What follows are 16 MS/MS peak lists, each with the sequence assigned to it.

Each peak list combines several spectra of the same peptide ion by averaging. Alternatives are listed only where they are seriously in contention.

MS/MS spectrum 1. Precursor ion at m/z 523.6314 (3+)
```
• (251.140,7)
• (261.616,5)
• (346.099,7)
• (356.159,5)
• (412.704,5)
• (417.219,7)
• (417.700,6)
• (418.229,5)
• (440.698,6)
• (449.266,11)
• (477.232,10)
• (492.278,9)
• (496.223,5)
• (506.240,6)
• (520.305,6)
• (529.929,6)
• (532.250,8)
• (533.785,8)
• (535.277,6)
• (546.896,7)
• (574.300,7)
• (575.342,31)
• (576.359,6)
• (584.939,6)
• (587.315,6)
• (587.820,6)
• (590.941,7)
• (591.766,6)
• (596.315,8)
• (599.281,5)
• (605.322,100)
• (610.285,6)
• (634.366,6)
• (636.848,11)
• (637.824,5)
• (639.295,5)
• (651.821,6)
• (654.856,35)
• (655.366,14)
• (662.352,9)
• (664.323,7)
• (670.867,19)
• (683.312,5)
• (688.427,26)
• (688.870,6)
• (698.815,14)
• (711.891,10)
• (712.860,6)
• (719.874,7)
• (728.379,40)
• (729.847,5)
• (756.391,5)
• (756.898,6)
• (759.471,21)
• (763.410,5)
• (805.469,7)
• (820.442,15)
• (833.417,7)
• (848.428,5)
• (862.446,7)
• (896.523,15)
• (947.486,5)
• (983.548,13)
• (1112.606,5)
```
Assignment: FIVPESHAISLLSR (confident, 99%)
Calculated mass: 1567.8722 Da
Intensity explained: 42%
Order taken from the database: F1-I2, S10-R14
What each peak is: 605.322 (y11++), 654.856 (y12++), 575.342 (y5), 688.427 (y6), 759.471 (y7), 896.523 (y8), 655.366 (y12++ isotope), 983.548 (y9), 492.278 (y9++), 596.315 (y11-H2O++), 688.870 (b13-H2O++), 1112.606 (y10)

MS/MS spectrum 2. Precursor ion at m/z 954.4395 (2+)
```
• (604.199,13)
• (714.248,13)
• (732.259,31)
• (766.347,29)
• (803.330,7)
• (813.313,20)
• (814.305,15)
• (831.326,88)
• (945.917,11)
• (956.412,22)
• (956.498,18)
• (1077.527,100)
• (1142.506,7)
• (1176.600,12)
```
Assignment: EDTEEQVPTISTNTESK (fairly confident, 90%)
Calculated mass: 1906.8644 Da
Intensity explained: 90%
Order taken from the database: E1-E5, P8-I10, S11-K17
What each peak is: 1077.527 (y10), 831.326 (b7), 732.259 (b6), 766.347 (y7), 813.313 (b7-H2O), 814.305 (b7-NH3), 604.199 (b5), 714.248 (b6-H2O), 1176.600 (y11), 945.917 (prec-NH3++), 1142.506 (b10), 803.330 (a7)

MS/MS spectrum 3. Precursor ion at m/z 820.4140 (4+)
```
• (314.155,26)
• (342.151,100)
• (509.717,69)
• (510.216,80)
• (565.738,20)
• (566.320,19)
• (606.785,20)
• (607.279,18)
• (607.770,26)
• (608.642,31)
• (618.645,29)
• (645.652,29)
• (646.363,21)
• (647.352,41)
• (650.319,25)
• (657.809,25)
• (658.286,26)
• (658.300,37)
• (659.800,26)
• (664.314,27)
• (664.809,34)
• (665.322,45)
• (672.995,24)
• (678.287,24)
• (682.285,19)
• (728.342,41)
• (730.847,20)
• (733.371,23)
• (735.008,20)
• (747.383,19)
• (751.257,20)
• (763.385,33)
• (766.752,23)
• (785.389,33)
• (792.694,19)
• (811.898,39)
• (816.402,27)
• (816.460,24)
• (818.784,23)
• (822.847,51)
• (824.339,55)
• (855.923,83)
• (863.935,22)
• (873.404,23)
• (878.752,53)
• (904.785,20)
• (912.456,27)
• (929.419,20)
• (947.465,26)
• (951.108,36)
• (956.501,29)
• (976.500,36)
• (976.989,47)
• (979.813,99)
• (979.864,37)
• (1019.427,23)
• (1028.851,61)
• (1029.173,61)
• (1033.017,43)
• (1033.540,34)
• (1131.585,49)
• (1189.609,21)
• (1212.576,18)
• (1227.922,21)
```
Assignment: GHFPEPTHDPVIQIANLVTHQGEDQPFVR (fairly confident, 90%)
Calculated mass: 3277.6269 Da
Intensity explained: 52%
Order taken from the database: G1-H2, P4-P6, T7-D9, P10-V11, A15-N16, L17-T19, H20-Q21, G22-D24, Q25-R29
What each peak is: 342.151 (b3), 979.813 (y26+++), 855.923 (y15++), 510.216 (b9++ isotope), 509.717 (b9++), 1029.173 (y27+++ isotope), 1028.851 (y27+++), 976.989 (y17++ isotope), 665.322 (b6), 1033.017 (y18++), 728.342 (b13++), 811.898 (b15-NH3++), 976.500 (y17++), 664.809 (b12++ isotope), 763.385 (y13++), 608.642 (y16+++), 912.456 (y16++), 664.314 (b12++), 947.465 (y8), 314.155 (a3), 607.770 (b11++), 873.404 (y7-NH3), 646.363 (y5), 606.785 (y10++), 929.419 (y8-H2O), 607.279 (y10++ isotope), 1212.576 (y10)

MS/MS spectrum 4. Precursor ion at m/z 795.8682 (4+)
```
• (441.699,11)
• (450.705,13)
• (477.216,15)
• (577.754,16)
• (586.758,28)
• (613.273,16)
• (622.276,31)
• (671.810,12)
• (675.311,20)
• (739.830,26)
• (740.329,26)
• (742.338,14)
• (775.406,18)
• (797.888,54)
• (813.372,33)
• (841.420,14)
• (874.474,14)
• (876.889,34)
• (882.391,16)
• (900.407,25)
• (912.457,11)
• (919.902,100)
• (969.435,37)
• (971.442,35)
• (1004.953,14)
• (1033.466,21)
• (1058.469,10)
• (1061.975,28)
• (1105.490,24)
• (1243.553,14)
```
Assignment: GSADRPSAASASGGAVSC(cam)LEDAGGHAHETWIR (fairly confident, 90%)
Calculated mass: 3179.4439 Da
Intensity explained: 83%
Order taken from the database: G1-A8, S17-L19, D21-H25, H27-R32
What each peak is: 919.902 (y16++), 969.435 (y17++), 971.442 (b11), 813.372 (b9), 622.276 (b15++), 586.758 (b14++), 1061.975 (y20++), 740.329 (y13++ isotope), 739.830 (y13++), 900.407 (b10), 1105.490 (y21++), 1033.466 (y19++), 675.311 (y12++), 882.391 (b10-H2O), 577.754 (b14-H2O++), 613.273 (b15-H2O++), 477.216 (b11-H2O++), 1004.953 (y18++), 742.338 (b8), 1243.553 (b15), 841.420 (y6), 450.705 (b10++), 671.810 (b16++), 912.457 (y7), 441.699 (b10-H2O++), 1058.469 (b12)

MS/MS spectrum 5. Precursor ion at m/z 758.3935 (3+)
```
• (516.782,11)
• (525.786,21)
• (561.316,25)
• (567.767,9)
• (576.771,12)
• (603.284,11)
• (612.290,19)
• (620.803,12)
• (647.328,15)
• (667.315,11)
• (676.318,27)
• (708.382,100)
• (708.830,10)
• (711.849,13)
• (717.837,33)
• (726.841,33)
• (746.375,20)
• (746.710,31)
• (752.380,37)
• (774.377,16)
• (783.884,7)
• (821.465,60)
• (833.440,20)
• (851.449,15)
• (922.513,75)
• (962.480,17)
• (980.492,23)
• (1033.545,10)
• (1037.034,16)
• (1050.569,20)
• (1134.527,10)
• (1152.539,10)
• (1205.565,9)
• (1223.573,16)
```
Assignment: EASILHSIEN(deam)GAQTLFDIVSK (fairly confident, 90%)
Calculated mass: 2272.1587 Da
Intensity explained: 90%
Order taken from the database: E1-A2, S3-I8, N10-G11, D17-K21
What each peak is: 708.382 (y6), 922.513 (y8), 821.465 (y7), 752.380 (prec-H2O+++), 717.837 (b14-H2O++), 726.841 (b14++), 676.318 (b13++), 561.316 (y5), 980.492 (b9), 525.786 (y9++), 833.440 (b8-H2O), 1050.569 (y9), 612.290 (b12++), 962.480 (b9-H2O), 774.377 (b15-H2O++), 1037.034 (y19++), 1223.573 (b12), 647.328 (y12++), 851.449 (b8), 711.849 (y13++), 576.771 (b11++), 667.315 (b13-H2O++), 516.782 (y9-H2O++), 603.284 (b12-H2O++), 1152.539 (b11), 1134.527 (b11-H2O), 1033.545 (y9-NH3), 567.767 (b11-H2O++), 1205.565 (b12-H2O)

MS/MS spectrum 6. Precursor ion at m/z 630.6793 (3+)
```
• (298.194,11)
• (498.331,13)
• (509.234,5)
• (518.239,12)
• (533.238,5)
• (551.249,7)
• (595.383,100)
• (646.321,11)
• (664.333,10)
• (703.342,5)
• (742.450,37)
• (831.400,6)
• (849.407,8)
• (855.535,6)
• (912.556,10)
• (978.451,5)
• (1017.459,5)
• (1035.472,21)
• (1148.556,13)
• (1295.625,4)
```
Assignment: EAGGHVIGQEGLFPLLPR (fairly confident, 90%)
Calculated mass: 1889.0159 Da
Intensity explained: 100%
Order taken from the database: E1-V6, G8-Q9, L15-R18
What each peak is: 595.383 (y5), 742.450 (y6), 1035.472 (b11), 1148.556 (b12), 498.331 (y4), 518.239 (b11++), 298.194 (y5++), 646.321 (b7-H2O), 912.556 (y8), 664.333 (b7), 849.407 (b9), 551.249 (b6), 855.535 (y7), 831.400 (b9-H2O), 978.451 (b10), 703.342 (b8-H2O), 509.234 (b11-H2O++), 533.238 (b6-H2O), 1017.459 (b11-H2O), 1295.625 (b13)

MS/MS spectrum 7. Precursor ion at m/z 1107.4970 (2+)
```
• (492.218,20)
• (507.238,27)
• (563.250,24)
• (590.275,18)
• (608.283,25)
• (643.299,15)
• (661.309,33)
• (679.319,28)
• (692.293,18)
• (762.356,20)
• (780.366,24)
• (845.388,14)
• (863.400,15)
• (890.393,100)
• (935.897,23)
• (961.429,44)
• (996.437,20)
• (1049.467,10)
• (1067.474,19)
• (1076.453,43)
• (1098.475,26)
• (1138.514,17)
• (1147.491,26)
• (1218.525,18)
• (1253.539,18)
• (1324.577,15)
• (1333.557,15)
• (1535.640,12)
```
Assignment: ETIYTATTDAADAPTEAC(cam)NAK (confident, 99%)
Calculated mass: 2212.9794 Da
Intensity explained: 96%
Order taken from the database: E1-I3, P14-T15, C18-K21
What each peak is: 890.393 (y8), 961.429 (y9), 1076.453 (y10), 661.309 (b6-H2O), 679.319 (b6), 507.238 (b4), 1147.491 (y11), 1098.475 (prec-H2O++), 608.283 (b5), 780.366 (b7), 563.250 (y5), 935.897 (y18++), 996.437 (b9), 492.218 (y4), 762.356 (b7-H2O), 1067.474 (b10), 1253.539 (b12), 590.275 (b5-H2O), 692.293 (y6), 1218.525 (y12), 1138.514 (b11), 863.400 (b8-H2O), 1324.577 (b13), 1333.557 (y13), 1535.640 (y15), 1049.467 (b10-H2O)

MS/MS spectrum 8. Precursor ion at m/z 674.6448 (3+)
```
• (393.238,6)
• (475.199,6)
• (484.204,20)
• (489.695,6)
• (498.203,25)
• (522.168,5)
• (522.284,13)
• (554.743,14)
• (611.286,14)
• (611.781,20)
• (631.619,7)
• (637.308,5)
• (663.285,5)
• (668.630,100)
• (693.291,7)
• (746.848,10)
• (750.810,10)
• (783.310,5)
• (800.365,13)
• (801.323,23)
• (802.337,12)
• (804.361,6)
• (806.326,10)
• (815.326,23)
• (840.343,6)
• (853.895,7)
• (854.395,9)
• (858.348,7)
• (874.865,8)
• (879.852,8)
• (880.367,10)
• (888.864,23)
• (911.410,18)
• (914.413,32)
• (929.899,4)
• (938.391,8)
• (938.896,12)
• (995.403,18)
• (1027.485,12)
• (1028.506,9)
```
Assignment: EADVDRDGHINYDEFVK (confident, 99%)
Calculated mass: 2020.9126 Da
Intensity explained: 92%
Order taken from the database: R6-D7
What each peak is: 668.630 (prec-H2O+++), 914.413 (y7), 498.203 (b9++), 801.323 (b7), 815.326 (b14++), 888.864 (b15++), 611.781 (y10++ isotope), 911.410 (y15++), 995.403 (b9), 554.743 (b10++), 611.286 (y10++), 522.284 (y4), 800.365 (y6), 1027.485 (y8), 938.896 (b16++ isotope), 802.337 (b7 isotope), 746.848 (y12++), 880.367 (b15-H2O++ isotope), 806.326 (b14-H2O++), 750.810 (b13++), 854.395 (y14++ isotope), 1028.506 (y8 isotope), 938.391 (b16++), 879.852 (b15-H2O++), 858.348 (b8), 631.619 (y16+++), 693.291 (b12++), 853.895 (y14++), 393.238 (y3), 804.361 (y13++), 489.695 (b9-NH3++), 840.343 (b8-H2O), 637.308 (y5), 783.310 (b7-H2O), 522.168 (int NYDE)

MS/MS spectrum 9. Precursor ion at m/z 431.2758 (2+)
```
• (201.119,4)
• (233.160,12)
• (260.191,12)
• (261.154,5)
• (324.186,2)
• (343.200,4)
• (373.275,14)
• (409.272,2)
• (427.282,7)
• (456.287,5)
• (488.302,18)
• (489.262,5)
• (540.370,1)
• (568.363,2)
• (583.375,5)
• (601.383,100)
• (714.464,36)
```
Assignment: FILDLLK (confident, 99%)
Calculated mass: 860.5371 Da
Intensity explained: 88%
Order taken from the database: L6-K7
What each peak is: 601.383 (y5), 714.464 (y6), 488.302 (y4), 373.275 (y3), 260.191 (y2), 233.160 (a2), 583.375 (y5-H2O), 261.154 (b2), 489.262 (b4)

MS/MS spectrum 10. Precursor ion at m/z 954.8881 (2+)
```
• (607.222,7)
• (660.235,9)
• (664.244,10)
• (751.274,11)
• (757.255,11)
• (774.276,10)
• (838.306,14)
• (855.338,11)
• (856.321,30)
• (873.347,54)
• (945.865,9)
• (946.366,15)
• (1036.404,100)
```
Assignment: GSGEVDDNVPTSSGSDDDR (fairly confident, 90%)
Calculated mass: 1907.7617 Da
Intensity explained: 100%
Order taken from the database: G1-D7, P10-T11, S15-R19
What each peak is: 1036.404 (y10), 873.347 (b9), 856.321 (b9-NH3), 946.366 (prec-NH3++), 838.306 (y8), 855.338 (b9-H2O), 751.274 (y7), 757.255 (b8-NH3), 664.244 (y6), 774.276 (b8), 660.235 (b7), 945.865 (prec-H2O++), 607.222 (y5)

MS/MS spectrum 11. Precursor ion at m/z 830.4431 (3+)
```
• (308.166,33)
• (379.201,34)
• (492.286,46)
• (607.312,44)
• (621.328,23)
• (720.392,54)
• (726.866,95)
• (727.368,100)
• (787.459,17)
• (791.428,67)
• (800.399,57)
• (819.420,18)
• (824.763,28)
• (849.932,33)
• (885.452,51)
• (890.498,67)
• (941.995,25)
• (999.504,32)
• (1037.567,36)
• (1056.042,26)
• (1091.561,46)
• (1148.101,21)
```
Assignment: GHIALDIAVFPN(deam)GTTGHALDILSR (fairly confident, 90%)
Calculated mass: 2488.3074 Da
Intensity explained: 96%
Order taken from the database: G1-H2, P11-H17, A18-R24
What each peak is: 727.368 (y14++ isotope), 726.866 (y14++), 791.428 (b8), 890.498 (b9), 800.399 (y15++), 720.392 (b7), 885.452 (y17++), 492.286 (b5), 1091.561 (y21++), 607.312 (b6), 1037.567 (b10), 379.201 (b4), 849.932 (y16++), 308.166 (b3), 999.504 (y19++), 824.763 (prec-NH3+++), 1056.042 (y20++), 941.995 (y18++), 1148.101 (y22++), 787.459 (y7)

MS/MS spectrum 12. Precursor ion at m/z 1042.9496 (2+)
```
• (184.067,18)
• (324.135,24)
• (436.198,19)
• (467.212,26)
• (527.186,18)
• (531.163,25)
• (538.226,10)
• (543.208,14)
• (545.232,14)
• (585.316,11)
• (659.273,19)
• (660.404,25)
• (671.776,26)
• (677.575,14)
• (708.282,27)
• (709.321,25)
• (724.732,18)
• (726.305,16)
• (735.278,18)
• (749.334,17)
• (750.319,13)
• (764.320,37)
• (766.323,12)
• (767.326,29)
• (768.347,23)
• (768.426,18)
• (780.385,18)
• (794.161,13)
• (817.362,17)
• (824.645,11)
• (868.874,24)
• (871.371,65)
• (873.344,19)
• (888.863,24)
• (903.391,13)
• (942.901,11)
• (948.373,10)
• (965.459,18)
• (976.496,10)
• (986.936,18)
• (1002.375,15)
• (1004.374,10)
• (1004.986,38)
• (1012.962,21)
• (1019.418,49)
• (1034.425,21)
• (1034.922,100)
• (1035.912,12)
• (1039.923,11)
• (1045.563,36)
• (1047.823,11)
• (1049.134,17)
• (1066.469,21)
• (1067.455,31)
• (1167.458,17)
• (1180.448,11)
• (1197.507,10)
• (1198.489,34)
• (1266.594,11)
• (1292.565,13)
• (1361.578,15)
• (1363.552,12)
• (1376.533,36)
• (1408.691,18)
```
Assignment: GGSFVNYYMYHGGTNFDR (fairly confident, 90%)
Calculated mass: 2083.8847 Da
Intensity explained: 30%
Order taken from the database: G1-F4, V5-Y8, G13-R18
What each peak is: 871.371 (b8-NH3), 1019.418 (b9), 1376.533 (b12), 708.282 (b7-NH3), 671.776 (y11-H2O++), 709.321 (y6), 868.874 (y14++), 1034.425 (prec-NH3++), 1066.469 (y9), 184.067 (b3-H2O), 749.334 (y7-NH3), 1002.375 (b9-NH3), 545.232 (b6-NH3), 903.391 (y8), 766.323 (y7), 1180.448 (y10-NH3), 1197.507 (y10)

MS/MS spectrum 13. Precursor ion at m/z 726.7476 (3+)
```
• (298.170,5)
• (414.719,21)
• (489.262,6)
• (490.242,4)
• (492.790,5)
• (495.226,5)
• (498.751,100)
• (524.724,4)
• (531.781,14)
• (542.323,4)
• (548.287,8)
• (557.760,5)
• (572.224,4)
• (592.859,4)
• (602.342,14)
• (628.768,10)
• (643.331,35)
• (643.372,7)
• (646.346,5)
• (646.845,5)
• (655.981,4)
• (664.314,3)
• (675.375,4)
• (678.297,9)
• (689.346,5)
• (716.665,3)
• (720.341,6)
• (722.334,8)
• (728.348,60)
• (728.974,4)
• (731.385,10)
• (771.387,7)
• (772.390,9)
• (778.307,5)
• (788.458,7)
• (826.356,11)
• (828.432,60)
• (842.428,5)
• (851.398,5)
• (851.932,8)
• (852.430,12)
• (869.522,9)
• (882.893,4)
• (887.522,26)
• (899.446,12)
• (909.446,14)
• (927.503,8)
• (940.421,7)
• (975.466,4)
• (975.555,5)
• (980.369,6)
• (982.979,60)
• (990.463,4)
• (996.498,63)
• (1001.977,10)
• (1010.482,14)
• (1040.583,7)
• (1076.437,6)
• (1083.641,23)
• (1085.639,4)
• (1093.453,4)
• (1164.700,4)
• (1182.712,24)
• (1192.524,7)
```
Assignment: EVVLPHLVPVVPGAQPELER (confident, 99%)
Calculated mass: 2177.2208 Da
Intensity explained: 42%
Order taken from the database: E1-V2, V3-H6, P16-R20
What each peak is: 498.751 (y9++), 996.498 (y9), 643.331 (y5), 887.522 (b8), 1182.712 (b11), 1083.641 (b10), 899.446 (y8), 869.522 (b8-H2O), 548.287 (y10++), 788.458 (b7), 771.387 (y6), 646.845 (y12++ isotope), 842.428 (y7), 492.790 (b9++), 646.346 (y12++), 975.555 (y18++), 675.375 (b6), 490.242 (y9-NH3++), 542.323 (b10++), 1164.700 (b11-H2O)

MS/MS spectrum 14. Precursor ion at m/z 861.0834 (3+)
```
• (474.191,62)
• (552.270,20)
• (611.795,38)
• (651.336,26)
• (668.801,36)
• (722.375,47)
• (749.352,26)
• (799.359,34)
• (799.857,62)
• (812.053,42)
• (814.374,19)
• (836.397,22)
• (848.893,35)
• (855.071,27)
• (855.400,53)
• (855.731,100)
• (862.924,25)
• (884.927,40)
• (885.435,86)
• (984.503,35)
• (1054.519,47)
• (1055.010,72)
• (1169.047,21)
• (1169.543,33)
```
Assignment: FPDNPEIGTLHDNFVYAVETFR (fairly confident, 90%)
Calculated mass: 2580.2285 Da
Intensity explained: 90%
Order taken from the database: D3-N4, P5-I7, G8-L10, H11-D12, N13-F14, E19-R22
What each peak is: 855.731 (prec-NH3+++ isotope), 885.435 (y7), 1055.010 (y18++ isotope), 799.857 (b14++ isotope), 474.191 (b4), 855.400 (prec-NH3+++), 1054.519 (y18++), 722.375 (y6), 812.053 (y21+++), 884.927 (y15++), 668.801 (b12++), 848.893 (b15++), 984.503 (y8), 799.359 (b14++), 1169.543 (y20++ isotope), 855.071 (prec-H2O+++), 749.352 (y12++), 651.336 (y5), 1169.047 (y20++), 552.270 (y4)

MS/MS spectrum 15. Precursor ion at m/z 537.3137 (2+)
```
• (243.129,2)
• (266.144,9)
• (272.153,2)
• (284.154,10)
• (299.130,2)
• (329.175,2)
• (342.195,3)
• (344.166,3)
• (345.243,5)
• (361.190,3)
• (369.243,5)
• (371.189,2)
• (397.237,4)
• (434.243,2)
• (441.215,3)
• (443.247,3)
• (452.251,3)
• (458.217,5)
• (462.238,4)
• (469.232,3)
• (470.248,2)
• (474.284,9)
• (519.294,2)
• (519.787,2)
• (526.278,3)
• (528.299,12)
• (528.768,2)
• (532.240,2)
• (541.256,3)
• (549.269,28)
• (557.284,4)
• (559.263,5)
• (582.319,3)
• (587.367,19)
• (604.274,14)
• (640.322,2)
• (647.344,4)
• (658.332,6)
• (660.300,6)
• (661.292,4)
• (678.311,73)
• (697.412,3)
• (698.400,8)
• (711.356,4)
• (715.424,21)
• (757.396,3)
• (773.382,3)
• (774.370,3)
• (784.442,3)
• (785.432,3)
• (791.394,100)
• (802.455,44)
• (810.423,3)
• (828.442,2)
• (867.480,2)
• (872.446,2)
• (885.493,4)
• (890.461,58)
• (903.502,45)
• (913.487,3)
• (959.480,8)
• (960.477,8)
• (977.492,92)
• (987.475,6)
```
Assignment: GLTSQIEVVK (confident, 99%)
Calculated mass: 1072.6128 Da
Intensity explained: 30%
Order taken from the database: G1-L2, V9-K10
What each peak is: 903.502 (y8), 802.455 (y7), 715.424 (y6), 587.367 (y5), 528.299 (prec-H2O++), 474.284 (y4), 698.400 (y6-NH3), 345.243 (y3), 458.217 (int SQIE), 885.493 (y8-H2O), 711.356 (b7-H2O), 784.442 (y7-H2O), 342.195 (int IEV), 810.423 (b8-H2O), 785.432 (y7-NH3), 697.412 (y6-H2O), 452.251 (y8++), 443.247 (y8-H2O++), 582.319 (b6-H2O), 469.232 (b5-H2O), 272.153 (b3), 329.175 (int SQI), 371.189 (int QIE), 470.248 (int QIEV), 828.442 (b8)

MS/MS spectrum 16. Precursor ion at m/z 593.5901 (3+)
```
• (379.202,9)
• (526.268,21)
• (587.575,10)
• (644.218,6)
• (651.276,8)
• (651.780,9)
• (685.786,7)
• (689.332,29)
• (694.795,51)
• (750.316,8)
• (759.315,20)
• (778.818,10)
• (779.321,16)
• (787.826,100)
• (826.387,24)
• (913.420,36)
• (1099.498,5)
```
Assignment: GFGESDSWSHYFGFR (confident, 99%)
Calculated mass: 1777.7485 Da
Intensity explained: 98%
Order taken from the database: G1-F2, D6-S7, G13-R15
What each peak is: 787.826 (y13++), 694.795 (y11++), 913.420 (y7), 689.332 (y5), 826.387 (y6), 526.268 (y4), 759.315 (y12++), 779.321 (y13-H2O++ isotope), 778.818 (y13-H2O++), 587.575 (prec-H2O+++), 651.780 (y10++ isotope), 379.202 (y3), 651.276 (y10++), 750.316 (y12-H2O++), 685.786 (y11-H2O++), 1099.498 (y8)

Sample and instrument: The biological material was derived from Zea mays. Fragmented using CID.